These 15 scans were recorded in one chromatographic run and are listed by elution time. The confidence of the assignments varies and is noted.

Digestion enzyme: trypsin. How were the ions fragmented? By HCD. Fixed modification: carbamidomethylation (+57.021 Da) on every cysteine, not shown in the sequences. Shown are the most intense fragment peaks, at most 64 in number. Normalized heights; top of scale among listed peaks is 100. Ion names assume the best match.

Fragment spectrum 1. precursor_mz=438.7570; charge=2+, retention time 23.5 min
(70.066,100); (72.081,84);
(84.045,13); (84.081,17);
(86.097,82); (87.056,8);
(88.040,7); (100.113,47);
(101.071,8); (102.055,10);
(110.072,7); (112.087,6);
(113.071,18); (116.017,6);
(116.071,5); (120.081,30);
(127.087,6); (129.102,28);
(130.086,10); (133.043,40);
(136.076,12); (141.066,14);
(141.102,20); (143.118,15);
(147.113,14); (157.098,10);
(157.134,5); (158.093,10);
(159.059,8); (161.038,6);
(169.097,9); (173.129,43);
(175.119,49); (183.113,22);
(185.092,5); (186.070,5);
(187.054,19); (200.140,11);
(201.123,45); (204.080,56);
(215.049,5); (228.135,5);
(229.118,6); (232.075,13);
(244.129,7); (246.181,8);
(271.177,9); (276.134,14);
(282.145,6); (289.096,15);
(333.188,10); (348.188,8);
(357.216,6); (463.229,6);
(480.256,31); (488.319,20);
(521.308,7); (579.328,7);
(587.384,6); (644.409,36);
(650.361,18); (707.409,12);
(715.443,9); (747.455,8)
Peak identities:
86.097: imm. L/I
175.119: y1
644.409: y5
488.319: y4
158.093: y1-NH3
271.177: y2-NH3
112.087: imm. R-NH3
Peptide call: TMRSLLR, 60%

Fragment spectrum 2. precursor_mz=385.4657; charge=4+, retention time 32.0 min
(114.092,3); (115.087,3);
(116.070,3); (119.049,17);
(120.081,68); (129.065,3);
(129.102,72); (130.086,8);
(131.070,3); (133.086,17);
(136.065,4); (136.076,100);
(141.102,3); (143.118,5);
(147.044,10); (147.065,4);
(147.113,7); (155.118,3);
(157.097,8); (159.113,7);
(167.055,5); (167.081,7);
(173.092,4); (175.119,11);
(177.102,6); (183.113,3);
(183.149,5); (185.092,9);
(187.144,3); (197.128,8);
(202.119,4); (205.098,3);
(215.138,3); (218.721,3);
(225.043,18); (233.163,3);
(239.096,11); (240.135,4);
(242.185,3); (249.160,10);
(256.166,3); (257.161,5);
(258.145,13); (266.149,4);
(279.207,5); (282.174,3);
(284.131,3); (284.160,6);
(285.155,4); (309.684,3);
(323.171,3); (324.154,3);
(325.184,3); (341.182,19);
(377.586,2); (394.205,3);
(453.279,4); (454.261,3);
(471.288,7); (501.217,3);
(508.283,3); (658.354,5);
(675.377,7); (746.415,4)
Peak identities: nothing assigned
Peptide call: no peptide assigned

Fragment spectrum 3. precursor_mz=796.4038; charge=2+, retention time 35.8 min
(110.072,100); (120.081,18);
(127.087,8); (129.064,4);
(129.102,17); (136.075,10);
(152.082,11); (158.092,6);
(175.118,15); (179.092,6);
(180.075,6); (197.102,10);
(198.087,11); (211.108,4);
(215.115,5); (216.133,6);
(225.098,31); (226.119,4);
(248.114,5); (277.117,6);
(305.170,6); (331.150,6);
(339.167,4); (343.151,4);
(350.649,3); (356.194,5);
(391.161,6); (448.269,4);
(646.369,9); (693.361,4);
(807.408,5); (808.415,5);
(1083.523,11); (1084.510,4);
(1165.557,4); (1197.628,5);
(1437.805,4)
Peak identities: nothing assigned
Peptide call: none found

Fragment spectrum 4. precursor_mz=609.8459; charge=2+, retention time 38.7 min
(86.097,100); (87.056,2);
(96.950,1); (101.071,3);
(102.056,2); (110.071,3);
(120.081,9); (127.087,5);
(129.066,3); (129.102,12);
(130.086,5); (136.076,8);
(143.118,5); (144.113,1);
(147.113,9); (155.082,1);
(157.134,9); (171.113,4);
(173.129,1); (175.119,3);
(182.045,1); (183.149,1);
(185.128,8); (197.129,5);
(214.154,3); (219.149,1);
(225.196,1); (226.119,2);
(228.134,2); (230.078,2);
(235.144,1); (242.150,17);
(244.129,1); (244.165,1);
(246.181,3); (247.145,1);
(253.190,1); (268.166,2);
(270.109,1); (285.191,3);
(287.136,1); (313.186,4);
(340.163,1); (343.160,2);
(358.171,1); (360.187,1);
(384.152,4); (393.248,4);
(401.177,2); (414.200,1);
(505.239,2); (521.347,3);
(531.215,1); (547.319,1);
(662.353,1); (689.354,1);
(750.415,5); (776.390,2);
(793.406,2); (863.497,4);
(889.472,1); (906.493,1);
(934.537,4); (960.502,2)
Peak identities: nothing assigned
Peptide call: no reliable match

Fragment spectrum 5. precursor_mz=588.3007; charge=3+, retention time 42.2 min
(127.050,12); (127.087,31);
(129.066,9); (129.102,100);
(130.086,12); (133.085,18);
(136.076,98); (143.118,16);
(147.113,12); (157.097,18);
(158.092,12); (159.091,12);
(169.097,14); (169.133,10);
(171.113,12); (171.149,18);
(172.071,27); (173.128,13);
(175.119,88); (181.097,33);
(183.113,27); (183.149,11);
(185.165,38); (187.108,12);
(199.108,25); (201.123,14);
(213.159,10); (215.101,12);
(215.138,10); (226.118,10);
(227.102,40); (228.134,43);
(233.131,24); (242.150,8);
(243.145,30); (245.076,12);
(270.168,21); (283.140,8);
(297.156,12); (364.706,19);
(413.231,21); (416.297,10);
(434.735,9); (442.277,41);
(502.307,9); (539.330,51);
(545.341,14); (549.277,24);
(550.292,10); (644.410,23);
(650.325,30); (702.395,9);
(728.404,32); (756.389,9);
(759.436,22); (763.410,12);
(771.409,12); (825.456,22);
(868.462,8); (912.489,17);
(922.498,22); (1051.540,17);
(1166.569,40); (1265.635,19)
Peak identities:
136.076: imm. Y
175.119: y1
228.134: int VGA
1166.569: y9
172.071: b3
644.410: y5
759.436: y6
922.498: y7
1265.635: y10
1051.540: y8
545.341: y4
158.092: y1-NH3
416.297: y3
550.292: y15³⁺
Peptide call: GGGVGAVVDEYDVELKR, 90%
Explained intensity: 31%
Order not fixed by the main ion series: V4-V7, L15-K16

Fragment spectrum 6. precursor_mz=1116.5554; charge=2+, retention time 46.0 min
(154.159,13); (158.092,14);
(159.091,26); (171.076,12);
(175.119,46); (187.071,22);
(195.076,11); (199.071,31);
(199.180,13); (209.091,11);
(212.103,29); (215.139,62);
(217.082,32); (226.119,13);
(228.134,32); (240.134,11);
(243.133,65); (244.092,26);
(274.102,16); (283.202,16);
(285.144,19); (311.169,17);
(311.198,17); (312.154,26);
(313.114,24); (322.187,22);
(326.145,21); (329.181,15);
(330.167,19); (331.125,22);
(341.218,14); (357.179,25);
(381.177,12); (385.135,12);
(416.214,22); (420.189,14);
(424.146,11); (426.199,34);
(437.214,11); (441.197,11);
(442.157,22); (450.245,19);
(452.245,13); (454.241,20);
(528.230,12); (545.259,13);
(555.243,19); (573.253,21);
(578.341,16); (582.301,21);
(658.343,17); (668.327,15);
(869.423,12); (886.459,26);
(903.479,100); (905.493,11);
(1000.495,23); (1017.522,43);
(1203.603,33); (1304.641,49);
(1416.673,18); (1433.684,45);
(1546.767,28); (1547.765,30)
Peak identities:
903.479: y7
243.133: b2
215.139: a2
1304.641: y10
175.119: y1
1433.684: y11
1017.522: y8
1203.603: y9
217.082: int ES
228.134: int GGL
199.071: int ES-H2O
1547.765: y12 13C
212.103: int NP
1546.767: y12
312.154: b3-H2O
159.091: imm. W
244.092: int EGG
886.459: y7-NH3
357.179: int EGGL
1000.495: y8-NH3
187.071: int EG
322.187: y2
331.125: int SEGG
582.301: int PNNKQ
326.145: int NPN
573.253: b6
454.241: int PNNK
555.243: b6-H2O
450.245: y3
330.167: b3
1416.673: y11-NH3
274.102: int SEG
578.341: y4
668.327: b7-H2O
341.218: int GGLI
158.092: y1-NH3
545.259: a6
441.197: b4-H2O
Peptide call: IESEGGLIETWNPNNKQFR, 99%
Explained intensity: 73%
Order not fixed by the main ion series: I1-E2, E4-G6, P13-N15

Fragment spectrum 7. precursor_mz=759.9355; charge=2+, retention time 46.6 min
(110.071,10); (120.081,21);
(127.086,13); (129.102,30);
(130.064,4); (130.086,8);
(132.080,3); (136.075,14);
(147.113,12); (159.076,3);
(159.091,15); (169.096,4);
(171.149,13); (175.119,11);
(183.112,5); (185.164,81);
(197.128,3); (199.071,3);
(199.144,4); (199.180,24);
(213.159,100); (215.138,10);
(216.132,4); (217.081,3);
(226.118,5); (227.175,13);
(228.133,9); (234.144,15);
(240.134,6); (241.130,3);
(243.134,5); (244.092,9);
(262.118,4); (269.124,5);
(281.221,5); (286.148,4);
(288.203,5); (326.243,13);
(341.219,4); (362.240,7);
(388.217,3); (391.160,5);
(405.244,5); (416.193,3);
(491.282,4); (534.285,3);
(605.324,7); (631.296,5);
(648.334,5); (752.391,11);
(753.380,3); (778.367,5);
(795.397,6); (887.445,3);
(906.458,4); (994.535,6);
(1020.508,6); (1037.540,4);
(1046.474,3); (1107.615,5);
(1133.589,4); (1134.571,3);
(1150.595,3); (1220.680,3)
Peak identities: nothing assigned
Peptide call: no peptide assigned

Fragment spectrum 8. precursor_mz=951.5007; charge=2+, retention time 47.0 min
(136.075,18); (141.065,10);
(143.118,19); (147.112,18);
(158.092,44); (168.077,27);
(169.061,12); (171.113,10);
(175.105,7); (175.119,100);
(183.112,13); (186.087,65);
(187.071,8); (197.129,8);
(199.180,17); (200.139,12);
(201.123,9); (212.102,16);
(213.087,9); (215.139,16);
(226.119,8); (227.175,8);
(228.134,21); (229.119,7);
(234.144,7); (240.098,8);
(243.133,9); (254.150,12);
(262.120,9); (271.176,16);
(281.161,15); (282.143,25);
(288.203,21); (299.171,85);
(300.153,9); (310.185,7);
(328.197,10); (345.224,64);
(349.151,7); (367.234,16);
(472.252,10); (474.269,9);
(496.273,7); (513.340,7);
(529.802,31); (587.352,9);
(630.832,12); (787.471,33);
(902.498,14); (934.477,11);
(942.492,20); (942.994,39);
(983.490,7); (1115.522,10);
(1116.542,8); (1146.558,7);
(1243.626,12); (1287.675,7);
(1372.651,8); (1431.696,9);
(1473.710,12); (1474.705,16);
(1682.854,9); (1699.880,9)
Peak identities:
175.119: y1
299.171: b3
186.087: b2
345.224: y3
158.092: a2
942.994: parent-NH3²⁺
787.471: y7
529.802: y9²⁺
168.077: b2-H2O
282.143: b3-NH3
288.203: y2
942.492: parent-H2O²⁺
143.118: int GL-CO
199.180: int LI-CO
271.176: a3
215.139: int IT
1474.705: y13-NH3 13C
281.161: b3-H2O
902.498: y8
183.112: int SI-H2O
1243.626: y11-NH3
1473.710: y13-NH3
630.832: y11²⁺
169.061: b2-NH3
1115.522: b10
171.113: int GL
472.252: int RDSI
328.197: y3-NH3
1699.880: y15-NH3
474.269: y4
300.153: int IEG
243.133: int IE
201.123: int SI
587.352: y5
197.129: int IT-H2O
227.175: int LI
187.071: int EG
496.273: b5-NH3
983.490: b9-NH3
Peptide call: QGLITESDRDSIIEGLR, 99%
Explained intensity: 77%
Order not fixed by the main ion series: Q1-G2, I4-E6, S7-D8, S11-I12

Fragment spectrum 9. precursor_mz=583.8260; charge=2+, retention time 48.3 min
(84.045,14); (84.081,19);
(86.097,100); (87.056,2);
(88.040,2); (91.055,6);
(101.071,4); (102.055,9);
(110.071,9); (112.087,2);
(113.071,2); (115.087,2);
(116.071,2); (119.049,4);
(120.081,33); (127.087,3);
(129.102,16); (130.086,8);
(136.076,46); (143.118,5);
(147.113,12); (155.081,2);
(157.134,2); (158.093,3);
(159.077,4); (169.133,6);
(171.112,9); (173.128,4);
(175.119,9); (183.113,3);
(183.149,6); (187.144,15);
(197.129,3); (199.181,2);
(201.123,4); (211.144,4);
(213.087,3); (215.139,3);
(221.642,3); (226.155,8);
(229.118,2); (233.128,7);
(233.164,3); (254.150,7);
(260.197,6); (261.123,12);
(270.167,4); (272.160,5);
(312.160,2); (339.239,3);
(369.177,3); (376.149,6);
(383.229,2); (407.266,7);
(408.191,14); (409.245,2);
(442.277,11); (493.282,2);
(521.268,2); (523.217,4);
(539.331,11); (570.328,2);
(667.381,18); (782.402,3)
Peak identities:
86.097: imm. L/I
136.076: imm. Y
120.081: imm. F
84.081: imm. K-NH3
667.381: y5
129.102: y1-H2O
187.144: int TI-CO
408.191: int PYF
147.113: y1
261.123: int PY
171.112: b2
130.086: y1-NH3
254.150: b3-H2O
233.128: int PY-CO
407.266: y3
376.149: int DPY
260.197: y2
143.118: a2
272.160: b3
159.077: int GT
523.217: int DPYF
201.123: int ID-CO
782.402: y6
215.139: int TI
197.129: int TI-H2O
213.087: int DP
570.328: y4
229.118: int ID
88.040: imm. D
Peptide call: LGTIDPYFIK, 99%
Explained intensity: 71%
Order not fixed by the main ion series: L1-G2

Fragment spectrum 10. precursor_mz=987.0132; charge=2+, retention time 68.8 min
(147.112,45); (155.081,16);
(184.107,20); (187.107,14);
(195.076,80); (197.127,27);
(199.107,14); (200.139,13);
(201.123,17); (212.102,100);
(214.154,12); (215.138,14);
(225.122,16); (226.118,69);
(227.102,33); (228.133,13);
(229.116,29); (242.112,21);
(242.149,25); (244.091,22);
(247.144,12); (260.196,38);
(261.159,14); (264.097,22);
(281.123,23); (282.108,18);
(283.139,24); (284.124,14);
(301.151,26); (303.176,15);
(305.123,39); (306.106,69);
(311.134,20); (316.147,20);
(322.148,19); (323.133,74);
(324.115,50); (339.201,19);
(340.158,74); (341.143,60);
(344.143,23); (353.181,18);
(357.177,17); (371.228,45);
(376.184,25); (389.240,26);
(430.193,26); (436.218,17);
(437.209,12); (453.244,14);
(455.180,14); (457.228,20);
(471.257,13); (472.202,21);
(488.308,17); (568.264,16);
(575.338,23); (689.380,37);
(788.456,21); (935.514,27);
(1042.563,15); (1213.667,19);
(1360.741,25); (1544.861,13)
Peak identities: nothing assigned
Peptide call: no peptide assigned
Several fragments fit a peptide of similar m/z: NPQLQDLDIFVNSVEIK, charge 2, m/z 986.52; its peaks: y1 147.112, b2 212.102, y2 260.196, y3 389.240, b4 453.244, y4 488.308, y5 575.338, y6 689.380, y7 788.456, y8 935.514

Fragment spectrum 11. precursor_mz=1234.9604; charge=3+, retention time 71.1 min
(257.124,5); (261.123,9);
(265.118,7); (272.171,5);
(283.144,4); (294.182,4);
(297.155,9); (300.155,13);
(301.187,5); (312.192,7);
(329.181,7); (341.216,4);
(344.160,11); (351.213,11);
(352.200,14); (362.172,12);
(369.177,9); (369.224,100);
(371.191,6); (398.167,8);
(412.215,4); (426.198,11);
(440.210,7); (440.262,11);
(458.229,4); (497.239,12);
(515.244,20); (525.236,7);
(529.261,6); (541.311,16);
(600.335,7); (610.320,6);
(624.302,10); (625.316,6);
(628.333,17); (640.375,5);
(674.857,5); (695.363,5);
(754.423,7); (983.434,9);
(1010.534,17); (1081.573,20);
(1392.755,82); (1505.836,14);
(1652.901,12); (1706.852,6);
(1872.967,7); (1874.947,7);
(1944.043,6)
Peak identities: nothing assigned
Peptide call: unknown

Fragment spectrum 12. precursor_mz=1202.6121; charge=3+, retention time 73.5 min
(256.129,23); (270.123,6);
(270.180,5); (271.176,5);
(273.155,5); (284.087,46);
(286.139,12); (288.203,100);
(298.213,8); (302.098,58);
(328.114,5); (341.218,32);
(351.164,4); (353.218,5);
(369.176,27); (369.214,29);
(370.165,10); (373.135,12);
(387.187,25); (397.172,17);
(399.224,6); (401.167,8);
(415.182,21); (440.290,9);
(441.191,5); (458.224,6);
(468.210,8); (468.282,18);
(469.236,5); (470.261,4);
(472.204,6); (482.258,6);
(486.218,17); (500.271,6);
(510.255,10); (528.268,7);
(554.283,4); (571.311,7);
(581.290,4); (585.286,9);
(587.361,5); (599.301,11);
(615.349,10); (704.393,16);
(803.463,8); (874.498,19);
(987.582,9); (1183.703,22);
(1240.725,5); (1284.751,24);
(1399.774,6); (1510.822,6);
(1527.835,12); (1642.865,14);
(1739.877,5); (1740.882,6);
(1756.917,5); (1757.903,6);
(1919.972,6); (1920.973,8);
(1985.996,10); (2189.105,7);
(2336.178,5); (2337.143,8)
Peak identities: nothing assigned
Peptide call: not identified

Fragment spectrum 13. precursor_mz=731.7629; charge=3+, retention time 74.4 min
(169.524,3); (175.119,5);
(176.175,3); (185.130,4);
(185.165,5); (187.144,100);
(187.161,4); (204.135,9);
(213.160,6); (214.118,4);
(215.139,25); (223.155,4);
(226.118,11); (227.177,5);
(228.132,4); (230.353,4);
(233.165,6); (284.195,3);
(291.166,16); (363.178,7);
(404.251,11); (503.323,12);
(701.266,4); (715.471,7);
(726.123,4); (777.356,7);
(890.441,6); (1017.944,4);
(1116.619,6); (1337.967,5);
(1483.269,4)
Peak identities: nothing assigned
Peptide call: unknown

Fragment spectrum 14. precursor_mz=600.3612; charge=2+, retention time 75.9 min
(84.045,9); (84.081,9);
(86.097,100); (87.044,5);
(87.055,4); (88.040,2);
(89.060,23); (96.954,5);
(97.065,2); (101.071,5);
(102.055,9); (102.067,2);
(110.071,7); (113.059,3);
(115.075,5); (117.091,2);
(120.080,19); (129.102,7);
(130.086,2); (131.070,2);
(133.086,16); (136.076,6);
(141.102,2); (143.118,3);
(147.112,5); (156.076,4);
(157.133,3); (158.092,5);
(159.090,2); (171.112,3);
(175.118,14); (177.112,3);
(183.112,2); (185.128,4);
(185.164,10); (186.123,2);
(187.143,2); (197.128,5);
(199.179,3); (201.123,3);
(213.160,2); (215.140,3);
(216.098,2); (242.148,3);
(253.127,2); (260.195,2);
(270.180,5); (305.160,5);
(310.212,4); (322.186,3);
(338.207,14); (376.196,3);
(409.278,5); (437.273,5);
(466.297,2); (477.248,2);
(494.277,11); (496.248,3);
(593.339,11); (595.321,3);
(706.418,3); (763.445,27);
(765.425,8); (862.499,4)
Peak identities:
86.097: imm. L/I
763.445: y7
120.080: imm. F
175.118: y1
338.207: b3
494.277: y4
593.339: y5
185.164: int LV-CO
84.045: a1
409.278: a4
197.128: a2
270.180: int LVG
437.273: b4
305.160: y2-NH3
158.092: y1-NH3
101.071: imm. Q
862.499: y8
310.212: a3
201.123: int VT
322.186: y2
706.418: y6
143.118: int GL-CO
171.112: int GL
376.196: y3-NH3
183.112: int VT-H2O
477.248: y4-NH3
213.160: int LV
Peptide call: (-17.03)-QLLVGLVTAFR, 99%
Explained intensity: 62%
Order not fixed by the main ion series: Q1-L3, T8-A9

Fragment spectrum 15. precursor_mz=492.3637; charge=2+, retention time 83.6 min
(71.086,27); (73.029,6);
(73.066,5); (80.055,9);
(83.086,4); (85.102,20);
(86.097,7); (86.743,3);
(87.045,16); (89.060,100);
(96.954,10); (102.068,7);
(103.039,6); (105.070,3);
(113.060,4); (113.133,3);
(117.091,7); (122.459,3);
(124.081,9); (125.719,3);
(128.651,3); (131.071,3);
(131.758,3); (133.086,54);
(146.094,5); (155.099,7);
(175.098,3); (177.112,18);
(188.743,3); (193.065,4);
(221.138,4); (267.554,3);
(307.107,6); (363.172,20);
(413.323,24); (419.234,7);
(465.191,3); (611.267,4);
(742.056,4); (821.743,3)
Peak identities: nothing assigned
Peptide call: unassigned